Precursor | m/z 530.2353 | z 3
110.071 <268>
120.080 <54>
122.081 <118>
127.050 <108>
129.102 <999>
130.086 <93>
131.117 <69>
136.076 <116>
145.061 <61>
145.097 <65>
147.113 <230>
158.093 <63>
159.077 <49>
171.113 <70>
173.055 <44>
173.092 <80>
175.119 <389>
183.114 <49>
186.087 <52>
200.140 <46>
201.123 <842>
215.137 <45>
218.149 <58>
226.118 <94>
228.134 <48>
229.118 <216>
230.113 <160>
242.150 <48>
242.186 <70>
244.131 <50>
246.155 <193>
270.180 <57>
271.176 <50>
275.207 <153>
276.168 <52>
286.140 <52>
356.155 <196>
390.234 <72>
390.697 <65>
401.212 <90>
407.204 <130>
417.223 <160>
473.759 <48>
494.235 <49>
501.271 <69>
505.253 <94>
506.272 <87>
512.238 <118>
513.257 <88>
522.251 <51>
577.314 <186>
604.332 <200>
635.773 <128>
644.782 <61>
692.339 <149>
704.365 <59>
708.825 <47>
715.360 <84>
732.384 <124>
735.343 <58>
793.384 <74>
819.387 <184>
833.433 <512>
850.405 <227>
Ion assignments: 175.119 -> y1 +R | 276.168 -> y2 +T | 407.204 -> y3 +M | 506.272 -> y4 +V | 577.314 -> y5 +A | 692.339 -> y6 +D | 793.384 -> y7 +T | 850.405 -> y8 +G | 494.235 -> y9²⁺ +H | 644.782 -> y12²⁺ +EDG | 708.825 -> y13²⁺ +K | 173.055 -> b2 +GD | 158.093 -> y1-NH3 | 635.773 -> y12-H2O²⁺ | 145.061 -> a2 | 286.140 -> int. DAV | 110.071 -> Imm-H
Match: GDKEDGHGTDAVMTR - fairly high, 90%
PTMs: none; Calculated mass: 1587.6947 Da; Precursor error: -6.7 ppm; Intensity explained: 24%; Bonds covered: 11 of 14; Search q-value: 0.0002; Precursor neutral mass: 1587.684 Da; Residues the ladder does not order: G1-D2, E4-G6

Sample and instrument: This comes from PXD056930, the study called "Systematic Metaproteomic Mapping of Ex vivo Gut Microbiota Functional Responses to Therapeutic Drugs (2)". Recorded for this sample: organism: human gut metagenome; material: feces (ex vivo cultured gut microbiota). Digestion protease: trypsin. MS/MS on Orbitrap Exploris 480, fragmentation by HCD.